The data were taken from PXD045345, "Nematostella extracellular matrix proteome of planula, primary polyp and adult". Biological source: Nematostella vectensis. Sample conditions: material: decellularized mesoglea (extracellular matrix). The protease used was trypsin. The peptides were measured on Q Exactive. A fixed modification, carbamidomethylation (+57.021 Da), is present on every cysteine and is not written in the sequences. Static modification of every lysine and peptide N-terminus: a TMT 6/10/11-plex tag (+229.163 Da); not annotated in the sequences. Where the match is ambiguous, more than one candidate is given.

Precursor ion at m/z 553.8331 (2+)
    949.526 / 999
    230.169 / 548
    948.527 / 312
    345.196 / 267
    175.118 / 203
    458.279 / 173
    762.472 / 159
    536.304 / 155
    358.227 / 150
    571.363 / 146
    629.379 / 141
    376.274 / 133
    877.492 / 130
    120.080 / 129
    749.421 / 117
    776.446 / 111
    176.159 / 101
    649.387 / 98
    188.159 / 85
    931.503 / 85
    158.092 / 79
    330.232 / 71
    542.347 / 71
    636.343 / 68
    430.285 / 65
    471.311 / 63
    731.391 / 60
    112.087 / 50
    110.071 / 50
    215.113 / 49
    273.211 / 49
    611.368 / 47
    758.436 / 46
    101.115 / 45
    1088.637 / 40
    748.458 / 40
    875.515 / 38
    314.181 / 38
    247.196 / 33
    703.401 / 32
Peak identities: 175.118 = y1+, 636.343 = y6+, 749.421 = y7+, 358.227 = b1+, 471.311 = b2+, 542.347 = b3+, 629.379 = b4+, 776.446 = b5+, 875.515 = b6+, 158.092 = y1-NH3+, 215.113 = y2-NH3+, 314.181 = y3-NH3+, 611.368 = b4-H2O+, 758.436 = b5-H2O+, 330.232 = a1+, 112.087 = R-NH3 immonium, 120.080 = F immonium, 230.169 = tag ion
Plausible peptides:
1. QIASFVGR - 90%
Modified residues: only the fixed ones
Formula: C47[13C]4H84N13[15N]O13
Theoretical neutral mass: 1105.6447 Da
Precursor mass error: +6.3 ppm
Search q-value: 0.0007
Observed mass: 1105.652 Da